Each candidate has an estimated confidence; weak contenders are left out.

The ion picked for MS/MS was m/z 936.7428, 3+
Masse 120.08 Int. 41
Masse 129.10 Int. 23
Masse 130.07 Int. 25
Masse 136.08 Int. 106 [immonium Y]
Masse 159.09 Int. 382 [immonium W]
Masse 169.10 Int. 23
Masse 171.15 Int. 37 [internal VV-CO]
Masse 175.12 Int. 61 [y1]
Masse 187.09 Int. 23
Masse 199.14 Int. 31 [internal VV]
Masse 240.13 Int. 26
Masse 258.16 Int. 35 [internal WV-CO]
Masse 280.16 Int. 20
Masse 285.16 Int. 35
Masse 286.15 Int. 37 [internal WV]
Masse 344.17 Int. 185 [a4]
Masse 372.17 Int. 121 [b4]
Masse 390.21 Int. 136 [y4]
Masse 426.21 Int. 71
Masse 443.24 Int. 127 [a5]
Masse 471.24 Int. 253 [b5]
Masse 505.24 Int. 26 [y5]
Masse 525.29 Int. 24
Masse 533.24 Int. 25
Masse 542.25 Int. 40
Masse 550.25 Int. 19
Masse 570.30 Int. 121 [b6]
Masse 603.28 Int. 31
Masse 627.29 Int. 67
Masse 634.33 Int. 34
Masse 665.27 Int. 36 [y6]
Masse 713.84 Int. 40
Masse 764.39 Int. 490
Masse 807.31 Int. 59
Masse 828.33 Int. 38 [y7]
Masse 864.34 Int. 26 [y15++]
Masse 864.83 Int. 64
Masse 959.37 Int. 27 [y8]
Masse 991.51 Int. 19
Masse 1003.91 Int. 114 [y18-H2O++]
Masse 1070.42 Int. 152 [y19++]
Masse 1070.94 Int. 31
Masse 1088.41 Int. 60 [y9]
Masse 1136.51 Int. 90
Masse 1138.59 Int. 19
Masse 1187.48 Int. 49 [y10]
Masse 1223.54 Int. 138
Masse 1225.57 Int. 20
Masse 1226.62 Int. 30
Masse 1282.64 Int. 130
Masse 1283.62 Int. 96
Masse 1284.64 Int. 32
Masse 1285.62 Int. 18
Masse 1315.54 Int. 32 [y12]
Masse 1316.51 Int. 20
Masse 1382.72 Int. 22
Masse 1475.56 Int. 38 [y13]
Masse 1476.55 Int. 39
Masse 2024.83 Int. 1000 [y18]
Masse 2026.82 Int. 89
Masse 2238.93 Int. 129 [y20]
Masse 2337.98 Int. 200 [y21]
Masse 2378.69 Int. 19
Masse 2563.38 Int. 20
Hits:
1. GGAWVVVDPSIN(+0.98)HC(+57.02)GAVEMYC(+57.02)DGSAR	uncertain
Neutral mass: 2807.207 Da

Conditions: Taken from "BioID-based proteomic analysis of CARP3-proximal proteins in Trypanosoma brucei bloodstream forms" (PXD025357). The sample analysed here came from Trypanosoma brucei. The sample: material: cells; time: bloodstream form. The digest was prepared with trypsin. Note that the instrument was Q Exactive. The peak lists were processed by MaxQuant, which moves fragments of known charge to their 1+ m/z.